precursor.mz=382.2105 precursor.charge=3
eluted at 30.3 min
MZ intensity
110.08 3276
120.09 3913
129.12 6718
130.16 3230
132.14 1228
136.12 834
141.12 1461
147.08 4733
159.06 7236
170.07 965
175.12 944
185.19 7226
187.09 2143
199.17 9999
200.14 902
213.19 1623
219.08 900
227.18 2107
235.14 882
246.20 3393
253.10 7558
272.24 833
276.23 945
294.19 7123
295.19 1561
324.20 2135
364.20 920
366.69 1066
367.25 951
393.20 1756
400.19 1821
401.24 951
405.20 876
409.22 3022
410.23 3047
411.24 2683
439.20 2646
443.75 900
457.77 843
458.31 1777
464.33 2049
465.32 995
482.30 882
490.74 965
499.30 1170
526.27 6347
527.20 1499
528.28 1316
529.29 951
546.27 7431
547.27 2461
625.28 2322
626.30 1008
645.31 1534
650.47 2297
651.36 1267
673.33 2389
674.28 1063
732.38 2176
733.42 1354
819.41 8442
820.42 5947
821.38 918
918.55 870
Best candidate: LLVSWHDFK
How sure: secure
Lower-ranked matches: none found
PTMs: none
Calculated monoisotopic mass: 1143.6077 Da
Mass error: +1.7 ppm
Share of listed intensity explained: 46%
Cleavages seen: 7 of 8
Protein match: 3-dehydroquinate dehydratase (aroD, A9A234)
Location: 116-124
Neutral mass: 1143.610 Da
Residues whose order the peaks leave open: none
Annotated peaks:
imm. H: 110.08
imm. F: 120.09
y1-H2O: 129.12
y1: 147.08
imm. W: 159.06
a2: 199.17
b2: 227.18
y2: 294.19
y5^2: 366.69
y3: 409.22
y6^2: 410.23
b8-H2O^2: 490.74
y4: 546.27
y4 iso1: 547.27
y5: 732.38
y5 iso1: 733.42
y6: 819.41
y7: 918.55

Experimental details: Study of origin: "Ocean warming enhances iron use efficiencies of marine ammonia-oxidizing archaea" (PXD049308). Species of origin: Nitrosopumilus maritimus SCM1. The study asks how growth temperature and iron availability interact to shape iron requirements and iron use efficiency in the marine ammonia-oxidizing archaeon Nitrosopumilus maritimus SCM1. Cultures were grown at 23, 27 and 32 °C under low-iron (250 nM) and high-iron (1.25 µM) conditions, and whole-cell proteomes were compared. Sample details: strain: SCM1; material: whole cells; medium: trace metal clean medium with 1 mM ammonia. For digestion, trypsin was used. Mass spectrometer: Orbitrap Fusion. MS2 resolution: low (0.5 m/z tolerance).